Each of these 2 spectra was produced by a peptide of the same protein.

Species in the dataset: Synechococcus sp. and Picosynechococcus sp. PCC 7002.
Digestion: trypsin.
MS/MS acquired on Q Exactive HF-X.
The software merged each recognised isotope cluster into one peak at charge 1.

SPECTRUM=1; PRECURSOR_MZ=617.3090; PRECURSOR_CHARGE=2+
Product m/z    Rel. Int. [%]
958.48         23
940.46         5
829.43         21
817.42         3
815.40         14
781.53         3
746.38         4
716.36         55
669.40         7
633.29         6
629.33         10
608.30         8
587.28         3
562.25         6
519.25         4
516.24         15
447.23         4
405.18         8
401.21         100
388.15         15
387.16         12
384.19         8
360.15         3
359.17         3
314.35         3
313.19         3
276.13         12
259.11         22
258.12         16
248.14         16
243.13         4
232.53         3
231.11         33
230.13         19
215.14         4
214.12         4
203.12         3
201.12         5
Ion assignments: y(3)+ +PER (401.21) | y(4)+ +D (516.24) | y(5)+ +L (629.33) | y(6)+ +S (716.36) | y(7)+ +L (829.43) | y(8)+ +E (958.48) | b(2)+ +QF (276.13) | b(3)+ +E (405.18) | y(3)-NH3+ (384.19) | y(8)-H2O+ (940.46) | b(2)-H2O+ (258.12) | b(2)-NH3+ (259.11) | b(3)-H2O+ (387.16) | b(3)-NH3+ (388.15) | b(5)-H2O+ (587.28) | b(7)-H2O+ (815.40) | a(2)+ (248.14) | p-H2O++ (608.30) | int. LS (201.12) | int. EL-CO (215.14) | int. EL (243.13)
Possible peptides:
  QFELSLDPER 99%

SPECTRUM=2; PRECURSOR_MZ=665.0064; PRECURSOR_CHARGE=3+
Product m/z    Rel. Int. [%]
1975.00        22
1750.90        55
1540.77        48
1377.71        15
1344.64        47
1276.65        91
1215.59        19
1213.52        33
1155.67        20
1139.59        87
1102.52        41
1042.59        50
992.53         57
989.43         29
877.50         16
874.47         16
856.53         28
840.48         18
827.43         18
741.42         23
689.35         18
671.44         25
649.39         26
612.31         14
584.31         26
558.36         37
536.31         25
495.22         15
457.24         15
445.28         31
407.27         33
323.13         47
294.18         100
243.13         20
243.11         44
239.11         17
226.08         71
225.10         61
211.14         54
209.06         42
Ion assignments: y(2)+ +FK (294.18) | y(3)+ +I (407.27) | y(4)+ +E (536.31) | y(5)+ +I (649.39) | y(7)+ +DI (877.50) | y(8)+ +D (992.53) | y(9)+ +F (1139.59) | y(10)+ +H (1276.65) | y(11)+ +T (1377.71) | y(11)++ (689.35) | y(12)+ +Y (1540.77) | y(13)++ +L (827.43) | y(14)+ +P (1750.90) | b(2)+ +QN (243.11) | b(11)+ (1344.64) | b(2)-H2O+ (225.10) | b(2)-NH3+ (226.08) | b(3)-NH3+ (323.13) | b(10)-H2O+ (1213.52) | int. PL (211.14) | int. TH (239.11) | int. IE (243.13) | int. PLYTH (612.31)
Possible peptides:
  QNPLYTHFDDIIEIFK 99%

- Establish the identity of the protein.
  Phosphomethylpyrimidine synthase (thiC, B1XIG4, Picosynechococcus sp.).

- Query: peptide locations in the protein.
  QNPLYTHFDDIIEIFK (211-226), QFELSLDPER (394-403).

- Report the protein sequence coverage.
  Out of 461 residues, 26; that is 6%.